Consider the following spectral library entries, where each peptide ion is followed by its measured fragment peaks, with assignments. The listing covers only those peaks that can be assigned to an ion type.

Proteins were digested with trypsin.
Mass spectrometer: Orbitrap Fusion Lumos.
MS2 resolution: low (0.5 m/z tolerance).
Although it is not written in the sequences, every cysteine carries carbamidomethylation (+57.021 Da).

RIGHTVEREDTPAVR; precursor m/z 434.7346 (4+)
110.2:276 = immonium H
129.2:70 = a1
173.2:74 = y3^2
175.2:224 = y1
221.8:152 = y4^2
232.8:231 = b4^2
274.4:129 = y2 or b5-H2O^2
283.3:89 = b5^2
299.4:48 = a3
327.3:283 = b3
345.3:160 = y3
398.7:165 = b10^3
430.4:999 = precursor-H2O^4
442.4:300 = y4
443.4:60 = y4 M+1
464.4:207 = b4
465.3:54 = b4 M+1
472.4:67 = y8^2
537.0:232 = y9^2
543.4:219 = y5
544.4:43 = y5 M+1
586.6:374 = y10^2
597.5:129 = b10^2
637.0:449 = y11^2
639.0:94 = b11-H2O^2
648.0:83 = b11^2
658.5:43 = y6
Confidence: very strong, 99%

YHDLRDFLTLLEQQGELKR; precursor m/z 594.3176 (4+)
120.2:236 = immonium F
136.2:342 = immonium Y
175.3:340 = y1
273.3:225 = y4^2 or a2
301.3:580 = b2
416.3:425 = y3
430.0:243 = y7^2
474.4:260 = b7^2
477.0:272 = y12^3
545.4:313 = y4
551.1:394 = y9^2
581.5:999 = b9^2
590.2:718 = precursor-H2O^4
602.4:916 = y5
603.5:247 = y5 M+1
637.9:752 = b10^2
653.9:487 = y16^3 or b16^3
657.8:287 = y11^2
692.2:640 = y17^3
694.4:402 = b11^2
730.4:524 = y6
731.5:214 = y6 M+1
737.9:320 = y18^3
758.9:307 = b12^2
858.5:257 = y7
987.5:203 = y8
Confidence: very strong, 99%

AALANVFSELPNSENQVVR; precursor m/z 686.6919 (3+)
115.2:69 = a2
120.2:214 = immonium F
143.1:83 = b2
157.2:64 = y1-H2O
175.1:218 = y1
256.2:175 = b3
274.2:134 = y2
327.2:92 = b4
373.3:111 = y3
424.2:128 = b5-NH3
441.3:111 = b5
501.3:125 = y4
521.8:625 = y9^2
523.3:155 = b6-NH3
540.4:183 = b6
615.4:325 = y5
670.3:66 = b7-NH3
727.4:96 = y6-NH3
744.4:165 = y6
831.4:320 = y7
832.5:84 = y7 M+1
885.5:66 = b9-H2O
886.5:69 = b9-NH3
903.4:92 = b9
928.5:79 = y8-NH3
945.5:382 = y8
1025.5:211 = y9-NH3
1042.6:999 = y9
1043.5:161 = y9 M+1
Confidence: very strong, 99%

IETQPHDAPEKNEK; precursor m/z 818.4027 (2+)
129.2:355 = y1-H2O
243.2:908 = b2
258.2:580 = y2-H2O
390.2:343 = y3
444.2:707 = a4
454.2:315 = b4-H2O
501.3:303 = y4-NH3
518.1:423 = y4
583.0:763 = y10^2
630.3:360 = y5-NH3
689.4:330 = b6-NH3
736.4:296 = b13-H2O^2
744.5:847 = y6
745.6:323 = y6 M+1
809.7:605 = precursor-H2O^2
815.5:733 = y7
892.4:397 = b8
930.4:465 = y8
1164.6:999 = y10
Confidence: very strong, 99%

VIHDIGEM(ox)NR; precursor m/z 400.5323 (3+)
110.1:679 = immonium H
175.2:344 = y1
185.2:410 = a2
233.3:455 = b4^2
289.2:415 = y2
311.6:117 = y5^2
350.3:256 = b3
436.2:601 = y3
465.3:999 = b4
466.2:123 = b4 M+1
494.4:213 = y8^2
565.2:191 = y4
622.3:376 = y5
635.4:160 = b6
850.4:204 = y7
Confidence: very strong, 99%